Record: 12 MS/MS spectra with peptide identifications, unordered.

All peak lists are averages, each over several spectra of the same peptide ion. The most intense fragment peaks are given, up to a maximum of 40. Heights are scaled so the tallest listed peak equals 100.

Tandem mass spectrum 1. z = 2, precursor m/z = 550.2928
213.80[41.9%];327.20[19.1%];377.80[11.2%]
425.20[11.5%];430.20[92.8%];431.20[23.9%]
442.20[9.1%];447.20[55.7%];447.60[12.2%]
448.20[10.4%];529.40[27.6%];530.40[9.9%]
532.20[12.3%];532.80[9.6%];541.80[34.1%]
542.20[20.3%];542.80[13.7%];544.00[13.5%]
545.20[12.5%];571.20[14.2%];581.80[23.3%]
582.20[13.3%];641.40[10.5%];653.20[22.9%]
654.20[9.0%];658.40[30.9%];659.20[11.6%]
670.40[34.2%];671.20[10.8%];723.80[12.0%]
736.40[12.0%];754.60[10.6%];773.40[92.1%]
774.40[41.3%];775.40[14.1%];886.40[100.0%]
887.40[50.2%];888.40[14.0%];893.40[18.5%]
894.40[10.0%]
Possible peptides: {"VNIDEVPWK": "99%"}
Modified residues: none | Intensity explained: 57%
Peaks accounted for: 327.20 (b3), 425.20 (b4-NH3), 430.20 (y3), 431.20 (y3 M+1), 442.20 (b4), 529.40 (y4), 530.40 (y4 M+1), 571.20 (b5), 641.40 (y5-NH3), 658.40 (y5), 670.40 (b6), 773.40 (y6), 774.40 (y6 M+1), 886.40 (y7), 887.40 (y7 M+1)

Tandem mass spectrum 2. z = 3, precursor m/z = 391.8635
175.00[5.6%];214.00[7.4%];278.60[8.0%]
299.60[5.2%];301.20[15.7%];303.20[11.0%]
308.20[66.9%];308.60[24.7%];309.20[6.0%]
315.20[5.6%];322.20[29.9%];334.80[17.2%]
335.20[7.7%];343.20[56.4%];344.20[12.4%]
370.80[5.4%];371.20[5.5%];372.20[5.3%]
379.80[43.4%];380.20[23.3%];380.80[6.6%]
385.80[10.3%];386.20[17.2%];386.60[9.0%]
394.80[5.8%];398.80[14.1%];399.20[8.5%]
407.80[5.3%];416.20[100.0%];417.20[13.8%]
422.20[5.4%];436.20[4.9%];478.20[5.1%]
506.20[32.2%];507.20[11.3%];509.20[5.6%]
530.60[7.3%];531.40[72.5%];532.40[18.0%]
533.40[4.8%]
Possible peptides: {"RGEYHDIQR": "99%"}
Modified residues: none | Intensity explained: 60%
Peaks accounted for: 303.20 (y2), 315.20 (a3), 322.20 (b5^2+), 334.80 (y5^2+), 343.20 (b3), 379.80 (b6^2+), 386.20 (parent-H2O^3+), 399.20 (y3-NH3), 416.20 (y3 or y6^2+), 436.20 (b7^2+), 506.20 (b4), 507.20 (b4 M+1), 509.20 (y8^2+), 531.40 (y4), 532.40 (y4 M+1)

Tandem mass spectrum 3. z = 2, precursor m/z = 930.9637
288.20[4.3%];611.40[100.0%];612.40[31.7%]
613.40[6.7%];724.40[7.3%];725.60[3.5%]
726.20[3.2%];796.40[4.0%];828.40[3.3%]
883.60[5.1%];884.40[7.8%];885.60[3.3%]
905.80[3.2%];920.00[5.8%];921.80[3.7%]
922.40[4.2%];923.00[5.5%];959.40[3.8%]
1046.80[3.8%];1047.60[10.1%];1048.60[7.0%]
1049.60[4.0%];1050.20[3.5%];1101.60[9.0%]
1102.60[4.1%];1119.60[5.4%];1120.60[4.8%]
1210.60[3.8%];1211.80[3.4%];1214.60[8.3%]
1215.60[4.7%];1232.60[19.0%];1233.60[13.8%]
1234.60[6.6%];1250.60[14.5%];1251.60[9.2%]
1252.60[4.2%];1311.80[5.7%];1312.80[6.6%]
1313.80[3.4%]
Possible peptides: {"SYLSVTYYC[+57.0215]LPPEIR": "99%"}
Modified residues: carbamidomethylation on C9 | Intensity explained: 72%
Peaks accounted for: 288.20 (y2), 611.40 (y5), 612.40 (y5 M+1), 724.40 (y6), 725.60 (y6 M+1), 796.40 (b7-H2O), 884.40 (y7), 885.60 (y7 M+1), 959.40 (b8-H2O), 1047.60 (y8), 1048.60 (y8 M+1), 1119.60 (b9-H2O), 1120.60 (b9-H2O M+1), 1210.60 (y9), 1232.60 (b10-H2O), 1233.60 (b10-H2O M+1), 1250.60 (b10), 1251.60 (b10 M+1), 1311.80 (y10)

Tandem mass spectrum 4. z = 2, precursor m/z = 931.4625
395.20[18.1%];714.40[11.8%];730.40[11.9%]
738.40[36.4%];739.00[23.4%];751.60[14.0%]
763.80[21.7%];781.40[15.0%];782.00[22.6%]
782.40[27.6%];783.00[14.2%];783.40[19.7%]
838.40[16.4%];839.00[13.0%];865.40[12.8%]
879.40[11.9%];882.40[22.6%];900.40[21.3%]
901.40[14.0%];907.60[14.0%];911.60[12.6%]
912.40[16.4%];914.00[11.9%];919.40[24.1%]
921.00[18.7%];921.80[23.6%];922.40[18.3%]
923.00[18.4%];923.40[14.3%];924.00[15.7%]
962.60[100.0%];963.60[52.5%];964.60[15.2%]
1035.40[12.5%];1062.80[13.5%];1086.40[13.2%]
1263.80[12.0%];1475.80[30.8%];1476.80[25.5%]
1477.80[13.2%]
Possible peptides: {"SVLSPDSDVPDELLYGR": "90%"}
Modified residues: none | Intensity explained: 49%
Peaks accounted for: 395.20 (y3), 738.40 (y13^2+), 782.00 (y14^2+), 838.40 (y15^2+), 865.40 (y7), 882.40 (b9-H2O), 900.40 (b9), 901.40 (b9 M+1), 922.40 (parent-H2O^2+), 962.60 (y8), 963.60 (y8 M+1), 1263.80 (y11), 1475.80 (y13), 1476.80 (y13 M+1)

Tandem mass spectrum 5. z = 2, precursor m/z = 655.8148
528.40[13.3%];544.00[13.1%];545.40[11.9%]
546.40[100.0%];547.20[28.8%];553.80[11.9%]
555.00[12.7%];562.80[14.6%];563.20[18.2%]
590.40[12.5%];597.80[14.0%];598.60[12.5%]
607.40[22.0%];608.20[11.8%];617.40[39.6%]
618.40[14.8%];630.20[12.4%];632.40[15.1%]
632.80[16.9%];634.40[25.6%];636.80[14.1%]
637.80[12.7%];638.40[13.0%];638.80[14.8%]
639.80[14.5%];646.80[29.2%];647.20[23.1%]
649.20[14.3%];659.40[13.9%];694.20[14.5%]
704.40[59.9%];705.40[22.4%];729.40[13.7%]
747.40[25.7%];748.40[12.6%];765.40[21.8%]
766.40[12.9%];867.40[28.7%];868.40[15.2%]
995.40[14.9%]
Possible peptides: {"SVEQYSAPGGTSK": "99%"}
Modified residues: none | Intensity explained: 53%
Peaks accounted for: 546.40 (y6), 590.40 (b5-NH3), 607.40 (b5), 617.40 (y7), 618.40 (y7 M+1), 646.80 (parent-H2O^2+), 694.20 (b6), 704.40 (y8), 705.40 (y8 M+1), 747.40 (b7-H2O), 765.40 (b7), 766.40 (b7 M+1), 867.40 (y9), 868.40 (y9 M+1), 995.40 (y10)

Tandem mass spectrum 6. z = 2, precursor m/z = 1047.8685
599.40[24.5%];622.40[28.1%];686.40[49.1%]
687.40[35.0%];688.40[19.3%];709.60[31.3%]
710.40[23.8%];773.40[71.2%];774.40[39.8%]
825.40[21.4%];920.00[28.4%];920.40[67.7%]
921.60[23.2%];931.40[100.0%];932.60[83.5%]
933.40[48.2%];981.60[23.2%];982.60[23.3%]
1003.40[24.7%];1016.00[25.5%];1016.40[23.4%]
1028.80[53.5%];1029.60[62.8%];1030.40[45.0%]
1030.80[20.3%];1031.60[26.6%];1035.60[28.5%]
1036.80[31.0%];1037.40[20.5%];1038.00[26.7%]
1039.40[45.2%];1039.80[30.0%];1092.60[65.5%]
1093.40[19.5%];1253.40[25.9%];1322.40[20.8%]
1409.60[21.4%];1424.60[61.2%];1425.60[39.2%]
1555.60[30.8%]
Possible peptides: {"SYEC[+57.0215]MGDC[+57.0215]GDFSSYM[+15.9949]NR": "99%"}
Modified residues: carbamidomethylation on C4, carbamidomethylation on C8 and oxidation on M15 | Intensity explained: 43%
Peaks accounted for: 599.40 (y4), 686.40 (y5), 773.40 (y6), 774.40 (y6 M+1), 825.40 (b7-H2O), 920.40 (y7), 921.60 (y7 M+1), 1003.40 (b8), 1035.60 (y8), 1039.80 (parent-NH3^2+), 1092.60 (y9), 1093.40 (y9 M+1), 1322.40 (b11), 1409.60 (b12), 1424.60 (y12), 1425.60 (y12 M+1), 1555.60 (y13)

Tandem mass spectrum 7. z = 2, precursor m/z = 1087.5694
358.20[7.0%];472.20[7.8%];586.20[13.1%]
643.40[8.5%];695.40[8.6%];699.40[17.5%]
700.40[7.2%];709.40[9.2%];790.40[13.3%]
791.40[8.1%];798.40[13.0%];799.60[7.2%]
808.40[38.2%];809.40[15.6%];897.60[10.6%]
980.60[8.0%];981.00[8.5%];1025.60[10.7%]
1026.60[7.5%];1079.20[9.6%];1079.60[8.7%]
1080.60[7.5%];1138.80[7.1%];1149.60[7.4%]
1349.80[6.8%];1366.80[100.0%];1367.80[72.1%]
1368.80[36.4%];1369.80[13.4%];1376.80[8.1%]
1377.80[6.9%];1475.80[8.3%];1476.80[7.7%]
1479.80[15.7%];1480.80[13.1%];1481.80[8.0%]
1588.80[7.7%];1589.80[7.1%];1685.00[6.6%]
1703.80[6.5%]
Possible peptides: {"VDFEGFLPMLQVVINNPNK": "99%"}
Modified residues: none | Intensity explained: 80%
Peaks accounted for: 358.20 (y3), 472.20 (y4), 586.20 (y5), 695.40 (b6), 699.40 (y6), 700.40 (y6 M+1), 790.40 (b7-H2O), 791.40 (b7-H2O M+1), 798.40 (y7), 799.60 (y7 M+1), 808.40 (b7), 809.40 (b7 M+1), 897.60 (y8), 981.00 (y17^2+), 1025.60 (y9), 1026.60 (y9 M+1), 1138.80 (y10), 1149.60 (b10), 1349.80 (y12-NH3), 1366.80 (y12), 1367.80 (y12 M+1), 1376.80 (b12), 1377.80 (b12 M+1), 1475.80 (b13), 1476.80 (b13 M+1), 1479.80 (y13), 1480.80 (y13 M+1), 1588.80 (b14), 1589.80 (b14 M+1), 1685.00 (b15-H2O)

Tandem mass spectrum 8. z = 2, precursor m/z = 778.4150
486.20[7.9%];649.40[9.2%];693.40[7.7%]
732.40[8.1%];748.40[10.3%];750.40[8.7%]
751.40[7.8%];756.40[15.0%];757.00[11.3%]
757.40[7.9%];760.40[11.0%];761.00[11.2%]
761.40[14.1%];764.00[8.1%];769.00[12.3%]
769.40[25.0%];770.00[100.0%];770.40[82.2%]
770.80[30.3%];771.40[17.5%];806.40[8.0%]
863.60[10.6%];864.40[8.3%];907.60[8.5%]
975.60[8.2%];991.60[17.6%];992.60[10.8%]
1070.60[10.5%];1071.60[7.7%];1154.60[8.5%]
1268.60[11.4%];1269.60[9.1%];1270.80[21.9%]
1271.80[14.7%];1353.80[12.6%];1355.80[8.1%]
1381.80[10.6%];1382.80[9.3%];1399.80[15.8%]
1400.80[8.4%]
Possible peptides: {"RESIYTIQYNIR": "99%"}
Modified residues: none | Intensity explained: 54%
Peaks accounted for: 486.20 (b4), 649.40 (b5), 693.40 (y5), 732.40 (b6-H2O), 750.40 (b6), 769.40 (parent-H2O^2+), 770.40 (parent-NH3^2+), 806.40 (y6), 863.60 (b7), 907.60 (y7), 991.60 (b8), 992.60 (b8 M+1), 1070.60 (y8), 1071.60 (y8 M+1), 1154.60 (b9), 1268.60 (b10), 1269.60 (b10 M+1), 1270.80 (y10), 1271.80 (y10 M+1), 1353.80 (a11), 1381.80 (b11), 1399.80 (y11), 1400.80 (y11 M+1)

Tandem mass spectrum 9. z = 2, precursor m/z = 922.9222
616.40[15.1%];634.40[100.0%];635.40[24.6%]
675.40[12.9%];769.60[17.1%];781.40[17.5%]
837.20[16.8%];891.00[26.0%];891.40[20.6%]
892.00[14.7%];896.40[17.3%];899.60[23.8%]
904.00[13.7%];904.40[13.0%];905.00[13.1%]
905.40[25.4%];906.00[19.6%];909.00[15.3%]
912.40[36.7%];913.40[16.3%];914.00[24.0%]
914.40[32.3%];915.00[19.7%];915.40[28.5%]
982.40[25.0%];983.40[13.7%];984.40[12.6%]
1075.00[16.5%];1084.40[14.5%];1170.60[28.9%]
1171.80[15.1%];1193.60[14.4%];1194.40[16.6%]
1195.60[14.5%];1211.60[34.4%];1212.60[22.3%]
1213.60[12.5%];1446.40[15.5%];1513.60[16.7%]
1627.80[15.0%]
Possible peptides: {"VALDFESTSNM[+15.9949]PGFDAK": "90%"}
Modified residues: oxidation on M11 | Intensity explained: 42%
Peaks accounted for: 616.40 (y6-H2O), 634.40 (y6), 635.40 (y6 M+1), 675.40 (b6), 781.40 (y7), 914.40 (parent-H2O^2+), 982.40 (y9), 983.40 (y9 M+1), 1170.60 (y11), 1193.60 (b11-H2O), 1211.60 (b11), 1212.60 (b11 M+1), 1627.80 (b15)

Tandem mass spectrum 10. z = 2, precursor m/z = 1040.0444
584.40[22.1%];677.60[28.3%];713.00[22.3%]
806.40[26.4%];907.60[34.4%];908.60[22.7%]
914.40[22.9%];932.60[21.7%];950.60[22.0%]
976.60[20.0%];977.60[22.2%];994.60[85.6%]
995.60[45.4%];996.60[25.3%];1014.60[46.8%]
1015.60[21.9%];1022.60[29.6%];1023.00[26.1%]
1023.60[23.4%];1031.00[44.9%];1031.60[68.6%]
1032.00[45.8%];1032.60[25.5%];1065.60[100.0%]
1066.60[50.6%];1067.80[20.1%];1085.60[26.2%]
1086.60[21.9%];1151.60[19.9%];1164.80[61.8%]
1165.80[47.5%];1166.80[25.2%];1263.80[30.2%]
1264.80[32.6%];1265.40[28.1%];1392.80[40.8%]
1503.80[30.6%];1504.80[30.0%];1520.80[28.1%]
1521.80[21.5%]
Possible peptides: {"SETLKQEVVASTETLQTSK": "99%"}
Modified residues: none | Intensity explained: 65%
Peaks accounted for: 677.60 (y6), 806.40 (y7), 907.60 (y8), 908.60 (y8 M+1), 976.60 (y9-H2O), 977.60 (y9-NH3), 994.60 (y9), 995.60 (y9 M+1), 1014.60 (b9), 1015.60 (b9 M+1), 1031.00 (parent-H2O^2+), 1065.60 (y10), 1066.60 (y10 M+1), 1085.60 (b10), 1086.60 (b10 M+1), 1164.80 (y11), 1165.80 (y11 M+1), 1263.80 (y12), 1392.80 (y13), 1503.80 (b14), 1504.80 (b14 M+1), 1520.80 (y14), 1521.80 (y14 M+1)

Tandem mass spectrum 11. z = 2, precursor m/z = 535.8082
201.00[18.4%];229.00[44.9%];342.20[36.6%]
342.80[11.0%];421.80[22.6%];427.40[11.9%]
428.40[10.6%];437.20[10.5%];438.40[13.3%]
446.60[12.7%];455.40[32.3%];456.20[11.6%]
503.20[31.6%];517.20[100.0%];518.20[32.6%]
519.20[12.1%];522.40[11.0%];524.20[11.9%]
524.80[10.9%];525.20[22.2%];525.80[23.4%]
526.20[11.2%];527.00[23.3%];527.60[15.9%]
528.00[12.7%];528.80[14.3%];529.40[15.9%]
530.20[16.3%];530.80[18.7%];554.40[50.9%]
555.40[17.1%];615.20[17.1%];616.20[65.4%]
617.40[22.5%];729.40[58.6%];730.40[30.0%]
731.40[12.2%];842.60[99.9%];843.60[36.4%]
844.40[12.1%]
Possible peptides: {"VEILVPDASK": "90%"}
Modified residues: none | Intensity explained: 65%
Peaks accounted for: 201.00 (a2), 229.00 (b2), 342.20 (b3), 421.80 (y8^2+), 427.40 (a4), 437.20 (b4-H2O), 455.40 (b4), 456.20 (b4 M+1), 517.20 (y5), 518.20 (y5 M+1), 554.40 (b5), 555.40 (b5 M+1), 616.20 (y6), 729.40 (y7), 730.40 (y7 M+1), 842.60 (y8), 843.60 (y8 M+1)

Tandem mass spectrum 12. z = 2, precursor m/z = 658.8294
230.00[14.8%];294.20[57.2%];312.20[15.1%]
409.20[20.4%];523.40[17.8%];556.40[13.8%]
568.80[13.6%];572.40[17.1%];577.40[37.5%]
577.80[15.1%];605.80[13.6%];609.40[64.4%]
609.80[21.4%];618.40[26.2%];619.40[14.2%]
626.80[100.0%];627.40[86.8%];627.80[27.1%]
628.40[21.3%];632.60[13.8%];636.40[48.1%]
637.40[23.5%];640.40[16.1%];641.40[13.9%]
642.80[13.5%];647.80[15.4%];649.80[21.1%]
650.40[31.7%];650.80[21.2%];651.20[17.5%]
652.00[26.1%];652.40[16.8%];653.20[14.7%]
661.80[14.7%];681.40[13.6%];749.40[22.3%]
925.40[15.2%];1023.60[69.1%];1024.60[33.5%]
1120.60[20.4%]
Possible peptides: {"VPDQQINLDM[+15.9949]K": "99%"}
Modified residues: oxidation on M10 | Intensity explained: 42%
Peaks accounted for: 294.20 (y2), 312.20 (b3), 409.20 (y3), 609.40 (y10^2+), 618.40 (y5-H2O), 619.40 (y5-H2O M+1), 636.40 (y5), 637.40 (y5 M+1), 649.80 (parent-H2O^2+), 681.40 (b6), 749.40 (y6), 1023.60 (b9), 1024.60 (b9 M+1), 1120.60 (y9)

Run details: organism=Danio rerio. The fragmentation method was CID. Fragments were measured at unit resolution, so match them within 0.5 m/z.